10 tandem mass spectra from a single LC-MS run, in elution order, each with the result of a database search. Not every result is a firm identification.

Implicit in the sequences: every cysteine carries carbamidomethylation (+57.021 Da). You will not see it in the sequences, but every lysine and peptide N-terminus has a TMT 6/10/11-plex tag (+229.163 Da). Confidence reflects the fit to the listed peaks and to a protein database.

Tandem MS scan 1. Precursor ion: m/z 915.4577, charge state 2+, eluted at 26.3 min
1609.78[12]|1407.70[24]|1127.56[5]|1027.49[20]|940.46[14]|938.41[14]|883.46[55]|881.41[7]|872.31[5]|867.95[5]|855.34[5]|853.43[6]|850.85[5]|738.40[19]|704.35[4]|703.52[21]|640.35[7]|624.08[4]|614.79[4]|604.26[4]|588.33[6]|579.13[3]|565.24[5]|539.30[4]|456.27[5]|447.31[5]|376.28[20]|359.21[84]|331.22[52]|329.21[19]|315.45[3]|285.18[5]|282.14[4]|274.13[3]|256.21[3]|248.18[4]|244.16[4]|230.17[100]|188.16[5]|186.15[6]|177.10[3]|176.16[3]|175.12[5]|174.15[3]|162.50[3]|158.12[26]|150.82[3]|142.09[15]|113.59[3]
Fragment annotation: y1+ +K at 376.28 | y2+ +A at 447.31 | y4+ +QM(diox) at 738.40 | y5+ +D at 853.43 | y6+ +S at 940.46 | y7+ +S at 1027.49 | b1+ +E at 359.21 | b2+ +P at 456.27 | b4+ +M(ox)T at 704.35 | y11-CH4SO+ at 1407.70 | b3-CH4SO+ at 539.30 | b4-CH4SO+ at 640.35 | a1+ at 331.22 | precursor-CH4SO++ at 883.46 | whole tag at 230.17
Suggested sequence: EPM(ox)TVSSDQM(diox)AK
Certainty: 90%
Alternative assignments: -
Share of listed intensity explained: 65%; From protein: Carbonic anhydrase 3 (Ca3, P16015); Residues: 213-224; Taxon: Mus musculus; Neutral mass: 1828.901 Da

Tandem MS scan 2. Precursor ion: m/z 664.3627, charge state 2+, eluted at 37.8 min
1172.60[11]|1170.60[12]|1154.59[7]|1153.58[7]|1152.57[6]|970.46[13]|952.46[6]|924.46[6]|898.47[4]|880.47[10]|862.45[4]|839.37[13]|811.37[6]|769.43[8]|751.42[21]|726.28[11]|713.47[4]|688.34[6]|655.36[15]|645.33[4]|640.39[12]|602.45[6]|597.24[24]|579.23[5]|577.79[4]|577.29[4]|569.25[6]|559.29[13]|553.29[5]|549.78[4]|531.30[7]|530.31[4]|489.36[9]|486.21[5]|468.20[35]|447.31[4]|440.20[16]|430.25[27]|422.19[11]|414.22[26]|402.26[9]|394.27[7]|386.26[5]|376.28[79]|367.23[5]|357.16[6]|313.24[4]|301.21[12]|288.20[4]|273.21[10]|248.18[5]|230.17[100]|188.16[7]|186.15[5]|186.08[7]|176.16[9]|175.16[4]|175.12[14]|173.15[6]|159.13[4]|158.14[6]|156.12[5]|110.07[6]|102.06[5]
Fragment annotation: y1+ +K at 376.28 | y2+ +I at 489.36 | y3+ +L at 602.45 | y5+ +E(ca)E at 898.47 | b1+ +A at 301.21 | b2+ +E at 430.25 | b3+ +E(ca) at 597.24 | b4+ +E at 726.28 | b5+ +L at 839.37 | b6+ +I at 952.46 | y4-H2O+ at 713.47 | y5-H2O+ at 880.47 | b3-H2O+ at 579.23 | a1+ at 273.21 | a2+ at 402.26 | a3+ at 569.25 | a5+ at 811.37 | a6+ at 924.46 | precursor-H2O++ at 655.36 | immonium E at 102.06 | whole tag at 230.17
Suggested sequence: AEEELIK and a calcium ion in place of two protons (+37.947 Da), position not fixed by the fragments
Certainty: 90%
Alternative assignments: -
Neutral mass: 1326.711 Da

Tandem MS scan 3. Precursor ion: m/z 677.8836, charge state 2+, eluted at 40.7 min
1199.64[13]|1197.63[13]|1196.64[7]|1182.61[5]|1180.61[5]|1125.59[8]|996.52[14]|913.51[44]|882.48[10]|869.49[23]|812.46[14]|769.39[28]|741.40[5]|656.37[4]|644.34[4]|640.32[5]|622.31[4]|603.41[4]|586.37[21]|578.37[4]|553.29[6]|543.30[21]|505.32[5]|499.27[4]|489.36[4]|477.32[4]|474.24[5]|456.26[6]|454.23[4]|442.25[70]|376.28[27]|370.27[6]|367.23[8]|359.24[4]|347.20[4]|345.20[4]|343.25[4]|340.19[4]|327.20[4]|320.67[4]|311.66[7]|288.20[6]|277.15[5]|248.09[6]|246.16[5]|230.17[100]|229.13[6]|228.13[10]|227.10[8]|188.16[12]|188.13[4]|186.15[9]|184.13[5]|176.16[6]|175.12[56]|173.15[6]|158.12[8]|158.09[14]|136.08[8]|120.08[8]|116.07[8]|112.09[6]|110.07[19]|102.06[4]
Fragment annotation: y1+ +R at 175.12 | y2+ +A at 246.16 | y3+ +L at 359.24 | y5+ +IN at 586.37 | y7+ +PE at 812.46 | y8+ +T at 913.51 | b2+ +PD at 442.25 | b3+ +T at 543.30 | b5+ +PE at 769.39 | b6+ +I at 882.48 | b7+ +N at 996.52 | y1-NH3+ at 158.09 | y2-NH3+ at 229.13 | y4-NH3+ at 456.26 | a5+ at 741.40 | PE internal at 227.10 | IN internal at 228.13 | PEI internal at 340.19 | PEIN internal at 454.23 | immonium E at 102.06 | immonium R-NH3 at 112.09 | whole tag at 230.17
Suggested sequence: PDTPEINLAR
Certainty: 99%
Alternative assignments: -
Share of listed intensity explained: 60%; From protein: Nebulin (Neb, A0A571BF58); Residues: 4677-4686; Taxon: Mus musculus; Neutral mass: 1353.753 Da

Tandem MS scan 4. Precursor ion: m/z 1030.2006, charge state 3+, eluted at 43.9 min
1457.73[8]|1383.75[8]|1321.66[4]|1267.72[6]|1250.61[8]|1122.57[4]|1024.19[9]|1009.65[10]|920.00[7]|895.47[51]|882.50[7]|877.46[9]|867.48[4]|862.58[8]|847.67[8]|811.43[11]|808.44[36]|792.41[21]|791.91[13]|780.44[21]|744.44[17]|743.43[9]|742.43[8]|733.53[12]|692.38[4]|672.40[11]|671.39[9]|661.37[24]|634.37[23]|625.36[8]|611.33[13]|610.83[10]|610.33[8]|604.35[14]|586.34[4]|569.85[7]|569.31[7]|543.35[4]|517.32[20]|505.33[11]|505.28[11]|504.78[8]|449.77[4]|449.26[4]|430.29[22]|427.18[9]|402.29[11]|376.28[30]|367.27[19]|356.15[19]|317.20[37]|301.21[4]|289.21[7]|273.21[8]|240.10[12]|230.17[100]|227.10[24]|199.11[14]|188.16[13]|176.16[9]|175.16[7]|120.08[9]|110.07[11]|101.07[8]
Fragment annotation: y1+ +K at 376.28 | y2+ +K at 733.53 | y2++ at 367.27 | y3+ +E at 862.58 | y4+ +F at 1009.65 | y4++ at 505.33 | y5++ +E at 569.85 | y6+ +E at 1267.72 | y6++ at 634.37 | b1+ +S at 317.20 | b2+ +L at 430.29 | b3+ +S at 517.32 | b4+ +S at 604.35 | b5+ +G at 661.37 | b6+ +F at 808.44 | b7+ +S at 895.47 | b10+ +PEE at 1250.61 | b11+ +A at 1321.66 | y6-H2O++ at 625.36 | y9-NH3++ at 811.43 | b4-H2O+ at 586.34 | b7-H2O+ at 877.46 | a1+ at 289.21 | a2+ at 402.29 | a6+ at 780.44 | a7+ at 867.48 | precursor-NH3+++ at 1024.19 | PE-CO internal at 199.11 | PE internal at 227.10 | PEE internal at 356.15 | PEEA internal at 427.18 | immonium Q at 101.07 | immonium F at 120.08 | whole tag at 230.17
Suggested sequence: SLSSGFSPEEAQQQDEEFEKK as its M+1 isotope
Certainty: 98%
Alternative assignments: -
Share of listed intensity explained: 70%; From protein: 182 kDa tankyrase-1-binding protein (Tnks1bp1, P58871); Residues: 974-994; Taxon: Mus musculus; Neutral mass: 3087.580 Da (M+1 peak)

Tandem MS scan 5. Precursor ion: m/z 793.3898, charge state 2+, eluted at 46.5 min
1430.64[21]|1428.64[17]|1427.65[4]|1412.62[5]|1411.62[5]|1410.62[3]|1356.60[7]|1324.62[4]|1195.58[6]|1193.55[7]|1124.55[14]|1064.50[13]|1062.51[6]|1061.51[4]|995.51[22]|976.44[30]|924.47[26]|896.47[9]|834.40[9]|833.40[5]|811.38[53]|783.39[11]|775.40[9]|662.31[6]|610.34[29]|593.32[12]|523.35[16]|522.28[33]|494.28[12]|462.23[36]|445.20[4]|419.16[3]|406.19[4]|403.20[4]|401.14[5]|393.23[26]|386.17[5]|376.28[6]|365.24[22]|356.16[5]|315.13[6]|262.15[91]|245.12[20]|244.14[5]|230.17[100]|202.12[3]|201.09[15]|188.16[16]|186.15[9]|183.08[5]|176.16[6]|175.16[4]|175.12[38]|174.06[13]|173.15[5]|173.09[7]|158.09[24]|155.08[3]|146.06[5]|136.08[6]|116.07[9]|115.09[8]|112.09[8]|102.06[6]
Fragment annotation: y1+ +R at 175.12 | y2+ +S at 262.15 | y4+ +AE at 462.23 | y6+ +AE at 662.31 | y7+ +L at 775.40 | y9+ +AW(diox) at 1064.50 | y10+ +E at 1193.55 | b1+ +Y at 393.23 | b2+ +E at 522.28 | b3+ +A at 593.32 | b4+ +W(diox) at 811.38 | b5+ +L at 924.47 | b6+ +A at 995.51 | b7+ +E at 1124.55 | b8+ +A at 1195.58 | b9+ +E at 1324.62 | y1-NH3+ at 158.09 | y2-H2O+ at 244.14 | y2-NH3+ at 245.12 | y4-NH3+ at 445.20 | y8-NH3+ at 976.44 | a1+ at 365.24 | a2+ at 494.28 | a4+ at 783.39 | a5+ at 896.47 | EA-CO internal at 173.09 | EA-H2O internal at 183.08 | EA internal at 201.09 | EAW(diox)-H2O internal at 401.14 | AW(diox)L internal at 403.20 | EAW(diox) internal at 419.16 | immonium E at 102.06 | immonium R-NH3 at 112.09 | immonium Y at 136.08 | whole tag at 230.17
Suggested sequence: YEAW(diox)LAEAESR
Certainty: 90%
Alternative assignments: -
Share of listed intensity explained: 74%; From protein: Cdc42-interacting protein 4 (Trip10, Q8CJ53); Residues: 464-474; Taxon: Mus musculus; Neutral mass: 1584.765 Da

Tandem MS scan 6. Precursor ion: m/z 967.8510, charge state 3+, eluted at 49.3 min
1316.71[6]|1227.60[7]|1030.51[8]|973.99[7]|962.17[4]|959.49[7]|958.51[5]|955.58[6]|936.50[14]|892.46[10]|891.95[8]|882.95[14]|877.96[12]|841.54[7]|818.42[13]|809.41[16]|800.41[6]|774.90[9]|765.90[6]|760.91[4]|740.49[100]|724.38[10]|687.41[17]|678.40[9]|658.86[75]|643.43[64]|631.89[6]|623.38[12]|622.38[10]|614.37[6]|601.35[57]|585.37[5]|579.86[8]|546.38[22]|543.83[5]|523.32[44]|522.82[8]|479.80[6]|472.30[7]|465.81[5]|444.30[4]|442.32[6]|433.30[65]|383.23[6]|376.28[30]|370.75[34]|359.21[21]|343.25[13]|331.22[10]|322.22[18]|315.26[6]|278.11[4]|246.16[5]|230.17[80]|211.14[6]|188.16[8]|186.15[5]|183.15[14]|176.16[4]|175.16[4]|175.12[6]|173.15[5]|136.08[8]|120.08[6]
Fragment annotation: y1+ +K at 376.28 | y2+ +G at 433.30 | y3+ +L at 546.38 | y4+ +P at 643.43 | y4++ at 322.22 | y5+ +P at 740.49 | y5++ at 370.75 | y6+ +T at 841.54 | y7+ +N at 955.58 | b1+ +E at 359.21 | b2+ +I at 472.30 | b3+ +E at 601.35 | b4++ +K at 479.80 | b5++ +Q at 543.83 | b7+ +DD at 1316.71 | b7++ at 658.86 | b8++ +M at 724.38 | b9++ +T at 774.90 | b10++ +S at 818.42 | b11++ +F at 891.95 | b13++ +YN at 1030.51 | b9-H2O++ at 765.90 | b10-H2O++ at 809.41 | b11-H2O++ at 882.95 | a1+ at 331.22 | a2+ at 444.30 | PL-CO internal at 183.15 | PL internal at 211.14 | YN internal at 278.11 | immonium F at 120.08 | immonium Y at 136.08 | whole tag at 230.17 | b11++ isotope at 892.46
Suggested sequence: EIEKQDDMTSFYNTPPLGK as its M+1 isotope
Certainty: 99%
Alternative assignments: -
Share of listed intensity explained: 74%; From protein: Phosphorylase b kinase regulatory subunit beta (Phkb, Q7TSH2); Residues: 1036-1054; Taxon: Mus musculus; Neutral mass: 2900.531 Da (M+1 peak)

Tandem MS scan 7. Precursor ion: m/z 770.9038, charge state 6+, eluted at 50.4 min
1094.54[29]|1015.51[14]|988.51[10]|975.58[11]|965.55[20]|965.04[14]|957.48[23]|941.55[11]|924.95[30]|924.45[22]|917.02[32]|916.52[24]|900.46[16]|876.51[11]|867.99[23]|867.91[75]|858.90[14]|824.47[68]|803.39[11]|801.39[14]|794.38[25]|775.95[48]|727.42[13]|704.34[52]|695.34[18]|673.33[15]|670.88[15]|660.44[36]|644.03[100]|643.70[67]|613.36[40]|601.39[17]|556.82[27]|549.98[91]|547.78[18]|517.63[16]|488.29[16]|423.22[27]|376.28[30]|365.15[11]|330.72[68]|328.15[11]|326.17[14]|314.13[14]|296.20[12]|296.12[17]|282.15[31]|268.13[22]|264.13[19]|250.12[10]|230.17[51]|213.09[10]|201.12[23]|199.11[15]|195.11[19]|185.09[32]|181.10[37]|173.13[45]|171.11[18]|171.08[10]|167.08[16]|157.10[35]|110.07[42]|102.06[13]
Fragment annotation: y1+ +K at 376.28 | y4+ +AGR at 660.44 | y4++ at 330.72 | y6+ +TD at 876.51 | y7+ +V at 975.58 | y7++ at 488.29 | y8++ +H at 556.82 | y9++ +L at 613.36 | y10++ +D at 670.88 | y11++ +L at 727.42 | y12++ +P at 775.95 | y12+++ at 517.63 | y13++ +P at 824.47 | y13+++ at 549.98 | y14++ +S at 867.99 | y15++ +P at 916.52 | y16++ +P at 965.04 | y16+++ at 643.70 | b6+ at 801.39 | b7+ +V at 900.46 | b8+ +G at 957.48 | b9+ +H at 1094.54 | b9++ at 547.78 | b12++ +PSE at 704.34 | b14++ +PT at 803.39 | b15++ +E at 867.91 | b16++ +I at 924.45 | b12-H2O++ at 695.34 | b14-H2O++ at 794.38 | b15-H2O++ at 858.90 | b18-H2O++ at 1015.51 | GV internal at 157.10 | PS-H2O internal at 167.08 | PT-CO internal at 171.11 | LS-CO internal at 173.13 | PT-H2O internal at 181.10 | PS internal at 185.09 | PP internal at 195.11 | PT internal at 199.11 | LS internal at 201.12 | DP internal at 213.09 | SPP-H2O internal at 264.13 | SPP internal at 282.15 | PSE-H2O internal at 296.12 | PSE internal at 314.13 | PLD internal at 326.17 | EPT internal at 328.15 | PPLD internal at 423.22 | immonium E at 102.06 | immonium H at 110.07 | whole tag at 230.17 | y16+++ isotope at 644.03 | y15++ isotope at 917.02 | b16++ isotope at 924.95 | y16++ isotope at 965.55
Suggested sequence: AENEAGVGHPSEPTEILSIEDPTSPPSPPLDLHVTDAGRK as its M+2 isotope
Certainty: 99%
Alternative assignments: -
Share of listed intensity explained: 93%; From protein: Titin (Ttn, A2ASS6); Residues: 16049-16088; Taxon: Mus musculus; Neutral mass: 4619.379 Da (M+2 peak)

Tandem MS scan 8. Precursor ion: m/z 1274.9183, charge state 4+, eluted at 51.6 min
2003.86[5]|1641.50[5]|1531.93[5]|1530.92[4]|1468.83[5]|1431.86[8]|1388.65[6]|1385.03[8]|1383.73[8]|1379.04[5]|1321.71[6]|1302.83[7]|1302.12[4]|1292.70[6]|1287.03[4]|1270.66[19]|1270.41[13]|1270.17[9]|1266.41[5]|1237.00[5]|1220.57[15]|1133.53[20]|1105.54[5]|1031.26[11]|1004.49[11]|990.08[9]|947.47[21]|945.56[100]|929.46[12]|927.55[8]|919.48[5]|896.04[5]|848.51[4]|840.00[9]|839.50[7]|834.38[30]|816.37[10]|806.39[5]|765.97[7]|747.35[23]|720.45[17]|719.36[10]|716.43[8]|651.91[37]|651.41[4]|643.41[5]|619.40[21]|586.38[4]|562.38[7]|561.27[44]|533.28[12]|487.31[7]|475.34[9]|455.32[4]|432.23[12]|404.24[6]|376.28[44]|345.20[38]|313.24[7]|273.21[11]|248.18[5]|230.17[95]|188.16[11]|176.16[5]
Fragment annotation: y1+ +K at 376.28 | y2+ +V at 475.34 | y3+ +S at 562.38 | y4+ +G at 619.40 | y5+ +T at 720.45 | y6+ +Q at 848.51 | y7+ +P at 945.56 | y8+ +K at 1302.83 | y8++ at 651.91 | y9+ +E at 1431.86 | y9++ at 716.43 | y10+ +V at 1530.92 | y10++ at 765.97 | y11++ +F at 839.50 | y12++ +L at 896.04 | y14++ +ST at 990.08 | y22+++ at 1031.26 | b1+ +D at 345.20 | b2+ +S at 432.23 | b3+ +E at 561.27 | b4+ +W at 747.35 | b5+ +S at 834.38 | b6+ +L at 947.47 | b7+ +G at 1004.49 | b8+ +E at 1133.53 | b9+ +S at 1220.57 | b11+ +PA at 1388.65 | b17+ at 2003.86 | b20++ +KQN at 1302.12 | y7-H2O+ at 927.55 | b5-H2O+ at 816.37 | b6-H2O+ at 929.46 | a2+ at 404.24 | a3+ at 533.28 | a4+ at 719.36 | a5+ at 806.39 | a6+ at 919.48 | a8+ at 1105.54 | precursor-NH3++++ at 1270.17 | KP internal at 455.32 | EK internal at 487.31 | VEK internal at 586.38 | whole tag at 230.17 | y11++ isotope at 840.00 | precursor-NH3++++ isotope at 1270.41 | precursor-NH3++++ 2nd isotope at 1270.66 | y10+ isotope at 1531.93
Suggested sequence: DSEWSLGESPAGGEEQDKQNANSQLSTLFVEKPQTGSVK as its M+2 isotope
Certainty: 95%
Alternative assignments: -
Share of listed intensity explained: 88%; From protein: MyBP-C slow (Mybpc1, G0YZM8); Residues: 58-96; Taxon: Mus musculus; Neutral mass: 5095.644 Da (M+2 peak)

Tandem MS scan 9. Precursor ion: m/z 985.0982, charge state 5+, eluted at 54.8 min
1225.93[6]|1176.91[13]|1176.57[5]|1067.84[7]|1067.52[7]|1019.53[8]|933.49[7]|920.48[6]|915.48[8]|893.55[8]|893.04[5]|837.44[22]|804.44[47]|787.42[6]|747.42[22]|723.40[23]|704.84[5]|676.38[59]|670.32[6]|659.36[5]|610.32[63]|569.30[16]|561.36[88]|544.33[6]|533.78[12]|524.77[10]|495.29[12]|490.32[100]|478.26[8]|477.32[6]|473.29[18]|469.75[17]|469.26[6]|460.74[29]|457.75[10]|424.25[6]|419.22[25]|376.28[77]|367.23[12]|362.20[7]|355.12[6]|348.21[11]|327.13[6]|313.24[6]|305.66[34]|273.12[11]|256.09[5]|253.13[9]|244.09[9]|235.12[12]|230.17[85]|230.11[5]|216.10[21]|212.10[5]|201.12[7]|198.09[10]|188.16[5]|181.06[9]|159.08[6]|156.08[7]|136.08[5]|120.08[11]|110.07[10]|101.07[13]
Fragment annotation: y1+ +K at 376.28 | y2+ +N at 490.32 | y3+ +A at 561.36 | y4+ +D at 676.38 | y5+ +A at 747.42 | y6+ +G at 804.44 | y8+ +SQ at 1019.53 | b1+ +H at 367.23 | b2+ +G at 424.25 | b3+ +A at 495.29 | b4+ +D at 610.32 | b4++ at 305.66 | b5+ +I at 723.40 | b5++ at 362.20 | b6+ +N at 837.44 | b6++ at 419.22 | b7++ +T at 469.75 | b8++ +Q at 533.78 | b9++ +A at 569.30 | b11++ +SD at 670.32 | b29+++ at 1176.57 | y2-NH3+ at 473.29 | y3-NH3+ at 544.33 | y4-NH3+ at 659.36 | y6-NH3+ at 787.42 | y7-NH3+ at 915.48 | y7-H2O++ at 457.75 | b7-H2O+ at 920.48 | b7-H2O++ at 460.74 | b8-H2O++ at 524.77 | b12-H2O++ at 704.84 | AS internal at 159.08 | NT-H2O internal at 198.09 | LS internal at 201.12 | TQ-H2O internal at 212.10 | NT internal at 216.10 | TQ internal at 230.11 | NE internal at 244.09 | SQG internal at 273.12 | immonium Q at 101.07 | immonium H at 110.07 | immonium F at 120.08 | immonium Y at 136.08 | whole tag at 230.17 | b29+++ isotope at 1176.91
Suggested sequence: HGADINTQASDSASALYEASKNEHEDVVEFLLSQGADANK as its M+2 isotope
Certainty: 75%
Alternative assignments: HGADINTQASDSASALYEASKN(deam)EHEDVVEFLLSQGADANK as its M+1 isotope (confidence 15%)
From protein: Ankyrin repeat and SOCS box protein 2 (Asb2, Q8K0L0); Residues: 293-332; Taxon: Mus musculus; Neutral mass: 4920.455 Da (M+2 peak)

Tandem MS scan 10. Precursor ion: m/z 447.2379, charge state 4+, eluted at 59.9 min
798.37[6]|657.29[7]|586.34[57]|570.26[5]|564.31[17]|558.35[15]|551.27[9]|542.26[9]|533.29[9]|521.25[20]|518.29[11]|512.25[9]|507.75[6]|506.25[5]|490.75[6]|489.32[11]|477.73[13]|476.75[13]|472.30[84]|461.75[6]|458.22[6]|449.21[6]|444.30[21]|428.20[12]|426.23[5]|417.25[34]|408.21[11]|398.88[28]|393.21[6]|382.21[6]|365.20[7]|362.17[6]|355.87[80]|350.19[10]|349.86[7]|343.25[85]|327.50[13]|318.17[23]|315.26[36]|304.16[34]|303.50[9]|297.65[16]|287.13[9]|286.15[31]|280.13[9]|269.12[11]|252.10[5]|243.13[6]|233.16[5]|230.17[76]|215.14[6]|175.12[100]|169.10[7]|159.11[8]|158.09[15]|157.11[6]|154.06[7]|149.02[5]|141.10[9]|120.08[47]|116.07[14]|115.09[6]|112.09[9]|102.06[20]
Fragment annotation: y1+ +R at 175.12 | y2+ +E at 304.16 | y3+ +L at 417.25 | y4+ +F at 564.31 | y7++ +ALE(ca) at 458.22 | y8++ +V at 507.75 | y9++ +S at 551.27 | b1+ +L at 343.25 | b2+ +E at 472.30 | b3+ +N at 586.34 | y1-H2O+ at 157.11 | y1-NH3+ at 158.09 | y2-H2O+ at 286.15 | y2-NH3+ at 287.13 | y7-H2O++ at 449.21 | y9-H2O++ at 542.26 | a1+ at 315.26 | a2+ at 444.30 | a3+ at 558.35 | LE-CO internal at 215.14 | LE internal at 243.13 | immonium E at 102.06 | immonium R-NH3 at 112.09 | immonium F at 120.08 | whole tag at 230.17
Suggested sequence: LENVSVALEFLER with a calcium ion in place of two protons (+37.947 Da); the site is not settled
Certainty: 90%
Alternative assignments: -
From protein: Filamin-C (Flnc, Q8VHX6); Residues: 98-110; Taxon: Mus musculus; Neutral mass: 1784.922 Da

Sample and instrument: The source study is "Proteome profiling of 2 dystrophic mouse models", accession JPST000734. Taxon: Mus musculus. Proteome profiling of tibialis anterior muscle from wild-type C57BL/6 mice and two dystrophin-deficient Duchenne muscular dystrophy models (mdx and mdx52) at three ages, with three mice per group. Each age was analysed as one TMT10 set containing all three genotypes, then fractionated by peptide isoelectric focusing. Conditions of this sample: strain: C57BL/6 background; material: tibialis anterior muscle; health: mixed: healthy and Duchenne muscular dystrophy models; time: 16 weeks of age; multiplexed genotypes: wild type, mdx, mdx52 (3 mice each); fraction: IEF fraction 33. Digestion was done with trypsin. Measured on Q Exactive (HCD).